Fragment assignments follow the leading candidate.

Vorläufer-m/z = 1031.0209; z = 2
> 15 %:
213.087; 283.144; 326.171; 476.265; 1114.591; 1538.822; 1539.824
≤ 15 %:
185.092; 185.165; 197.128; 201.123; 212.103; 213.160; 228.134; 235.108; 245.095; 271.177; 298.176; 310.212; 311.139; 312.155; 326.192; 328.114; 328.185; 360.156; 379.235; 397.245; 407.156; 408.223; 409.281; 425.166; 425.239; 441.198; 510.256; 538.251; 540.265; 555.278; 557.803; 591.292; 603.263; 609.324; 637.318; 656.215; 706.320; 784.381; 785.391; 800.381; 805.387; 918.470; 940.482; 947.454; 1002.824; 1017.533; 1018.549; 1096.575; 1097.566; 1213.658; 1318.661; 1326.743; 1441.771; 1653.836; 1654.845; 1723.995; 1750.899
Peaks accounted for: y4+ at 476.265 | y5+ +D at 591.292 | y6+ +D at 706.320 | y7+ +V at 805.387 | y8+ +L at 918.470 | y9+ +V at 1017.533 | y10+ +P at 1114.591 | y10++ at 557.803 | y11+ +V at 1213.658 | y12+ +L at 1326.743 | y13+ +D at 1441.771 | y14+ +P at 1538.822 | y15+ +D at 1653.836 | y16+ +P at 1750.899 | b2+ +YF at 311.139 | b8+ at 947.454 | y2-NH3+ at 271.177 | y10-H2O+ at 1096.575 | y10-NH3+ at 1097.566 | y17-H2O++ at 940.482 | a2+ at 283.144 | int(PD-CO) at 185.092 | int(LV-CO) at 185.165 | int(VP) at 197.128 | int(PD) at 213.087 | int(LV) at 213.160 | int(LVP) at 310.212 | int(PDL) at 326.171 | int(DPD) at 328.114 | int(DLV) at 328.185 | int(FPD) at 360.156 | int(LVPV) at 409.281 | int(PDPD) at 425.166 | int(PDLV) at 425.239 | int(DPDL) at 441.198 | int(PDPDL) at 538.251 | int(PDPDLV) at 637.318 | y14+ iso1 at 1539.824 | y15+ iso1 at 1654.845
Putative IDs:
  YFPDPDLVPVLVDDGMIR | 0.99
Modifications: none
Calculated monoisotopic mass: 2060.0289 Da
Matched intensity: 87%
Protein match: Aspartyl/glutamyl-tRNA(Asn/Gln) amidotransferase subunit B (gatB, Q8KAE8)
Location: 270-287
Species: Chlorobaculum tepidum
Stretches of unproven order: Y1-F2, G15-R18

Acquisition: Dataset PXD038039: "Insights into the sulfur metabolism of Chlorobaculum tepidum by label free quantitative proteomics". Organism of origin: Chlorobaculum tepidum TLS. The protease here was trypsin. The peptide ions were fragmented by HCD.